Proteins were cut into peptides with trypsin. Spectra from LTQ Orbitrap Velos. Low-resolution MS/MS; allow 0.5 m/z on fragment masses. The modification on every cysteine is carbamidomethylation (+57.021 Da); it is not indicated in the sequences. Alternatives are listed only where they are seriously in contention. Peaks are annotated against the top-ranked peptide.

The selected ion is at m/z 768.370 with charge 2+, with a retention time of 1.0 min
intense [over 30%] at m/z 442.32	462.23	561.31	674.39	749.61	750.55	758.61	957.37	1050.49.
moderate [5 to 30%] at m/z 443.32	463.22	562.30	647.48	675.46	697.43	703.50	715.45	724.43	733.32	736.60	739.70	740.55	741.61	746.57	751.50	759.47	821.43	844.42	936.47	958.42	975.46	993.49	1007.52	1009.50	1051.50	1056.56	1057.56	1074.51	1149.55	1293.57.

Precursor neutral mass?
The m/z less the proton mass (1.00728), all multiplied by 2, is 1534.725 Da.

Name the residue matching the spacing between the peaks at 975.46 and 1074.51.
They sit 99.05 apart, and that matches valine (V) (residue mass 99.07).

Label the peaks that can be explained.
462.23 (y4), 561.31 (y5 +V), 674.39 (y6 +I), 821.43 (y7 +F), 936.47 (y8 +D), 1050.49 (y9 +N), 1149.55 (y10 +V), 1293.57 (y12 +GS), 647.48 (y12^2), 715.45 (b7), 975.46 (b9 +FI), 1074.51 (b10 +V), 697.43 (b7-H2O), 844.42 (b8-H2O), 1056.56 (b10-H2O), 463.22 (y4 13C), 562.30 (y5 13C), 675.46 (y6 13C), 1051.50 (y9 13C)

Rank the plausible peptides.
ELGSVNDFIVDGDR
Confidence in the match: 99%